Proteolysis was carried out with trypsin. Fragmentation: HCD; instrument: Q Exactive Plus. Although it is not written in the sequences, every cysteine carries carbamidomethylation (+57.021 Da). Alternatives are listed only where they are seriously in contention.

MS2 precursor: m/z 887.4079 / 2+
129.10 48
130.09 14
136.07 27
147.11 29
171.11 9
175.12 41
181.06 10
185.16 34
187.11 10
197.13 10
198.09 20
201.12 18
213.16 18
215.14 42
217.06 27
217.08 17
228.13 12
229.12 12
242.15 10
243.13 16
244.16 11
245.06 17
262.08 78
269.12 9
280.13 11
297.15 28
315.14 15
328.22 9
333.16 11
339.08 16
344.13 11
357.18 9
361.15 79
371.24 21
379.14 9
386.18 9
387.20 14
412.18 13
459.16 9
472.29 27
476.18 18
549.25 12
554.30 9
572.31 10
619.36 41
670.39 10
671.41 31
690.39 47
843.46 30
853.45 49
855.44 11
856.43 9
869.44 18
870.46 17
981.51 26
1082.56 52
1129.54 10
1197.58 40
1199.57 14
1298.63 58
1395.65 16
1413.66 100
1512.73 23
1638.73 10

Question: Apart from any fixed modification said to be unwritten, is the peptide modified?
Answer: Yes. Modification list: oxidation on M1.

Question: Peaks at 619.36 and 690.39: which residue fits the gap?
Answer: Spacing 71.03 -> alanine (A), residue mass 71.04.

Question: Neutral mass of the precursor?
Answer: Mass (neutral) 1772.801 Da, computed as (m/z − 1.00728) × 2.

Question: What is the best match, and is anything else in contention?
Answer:
1. M[+15.9949]NVDTDTQYAFTRPV - 99%

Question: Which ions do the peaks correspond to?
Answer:
136.07	imm. Y
197.13	y2-H2O
198.09	b2-CH4SO
215.14	y2
217.08	int(DT)
245.06	b2-NH3
262.08	b2
297.15	b3-CH4SO
333.16	a3
344.13	b3-NH3
361.15	b3
371.24	y3
412.18	b4-CH4SO
459.16	b4-NH3
472.29	y4
476.18	b4
619.36	y5
690.39	y6
853.45	y7
981.51	y8
1082.56	y9
1197.58	y10
1298.63	y11
1395.65	y12-H2O
1413.66	y12
1512.73	y13
1638.73	b14-H2O

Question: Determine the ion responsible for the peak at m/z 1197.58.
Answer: Peak at m/z 1197.58, assigned y10: the last 10 residues (DTQYAFTRPV), charge 1+.

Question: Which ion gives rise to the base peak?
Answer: At m/z 1413.66 the ion is y12, which denotes the last 12 residues (DTDTQYAFTRPV), charge 1+.